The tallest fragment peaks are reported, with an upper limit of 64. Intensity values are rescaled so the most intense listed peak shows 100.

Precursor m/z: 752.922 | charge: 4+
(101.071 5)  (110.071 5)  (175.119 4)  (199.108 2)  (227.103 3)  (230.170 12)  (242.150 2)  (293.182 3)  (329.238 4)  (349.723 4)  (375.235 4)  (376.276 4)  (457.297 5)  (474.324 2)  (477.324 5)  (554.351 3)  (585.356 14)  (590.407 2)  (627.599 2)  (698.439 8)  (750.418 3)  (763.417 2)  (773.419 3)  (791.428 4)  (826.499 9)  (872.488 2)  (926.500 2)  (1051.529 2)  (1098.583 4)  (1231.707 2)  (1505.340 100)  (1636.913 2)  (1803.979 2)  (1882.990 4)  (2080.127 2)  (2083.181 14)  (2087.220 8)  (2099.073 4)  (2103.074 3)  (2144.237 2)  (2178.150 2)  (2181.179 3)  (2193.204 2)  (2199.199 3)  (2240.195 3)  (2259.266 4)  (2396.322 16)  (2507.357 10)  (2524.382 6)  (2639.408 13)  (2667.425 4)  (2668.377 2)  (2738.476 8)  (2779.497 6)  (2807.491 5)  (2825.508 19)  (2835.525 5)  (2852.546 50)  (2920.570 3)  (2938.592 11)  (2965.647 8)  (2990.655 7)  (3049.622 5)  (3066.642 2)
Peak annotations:
- 2083.181: y14
- 230.170: intact tag
- 477.324: y2
- 110.071: imm. H
- 376.276: y1
- 2181.179: y15-NH3
- 590.407: y3
- 926.500: b6
Likeliest peptide: [+229.1629]-LMTHVDK[+229.1629]AEGTTYRDELLTK[+229.1629]
Conf.: 90%
PTMs: a TMT 6/10/11-plex tag on the N-terminus, a TMT 6/10/11-plex tag on K7 and a TMT 6/10/11-plex tag on K20 | Elemental formula: C124[13C]12H225N30[15N]3O40S | Calculated monoisotopic mass: 3007.6621 Da | Backbone bonds with an ion: 4 of 19 | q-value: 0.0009 | Source protein: AP-3 complex subunit delta-1 (AP3D1, O14617) | Position in protein: 380-399 | Precursor neutral mass: 3007.659 Da

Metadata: organism=Homo sapiens. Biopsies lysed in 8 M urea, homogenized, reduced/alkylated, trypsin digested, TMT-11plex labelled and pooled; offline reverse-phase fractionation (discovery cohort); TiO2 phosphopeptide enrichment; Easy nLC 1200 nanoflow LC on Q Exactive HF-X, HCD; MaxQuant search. Conditions of this sample: material: esophageal biopsy; multiplexed: Barrett's esophagus, paired adjacent normal and non-Barrett's control biopsies. Proteins were cut into peptides with trypsin. The data come from Q Exactive HF-X. The software merged each recognised isotope cluster into one peak at charge 1.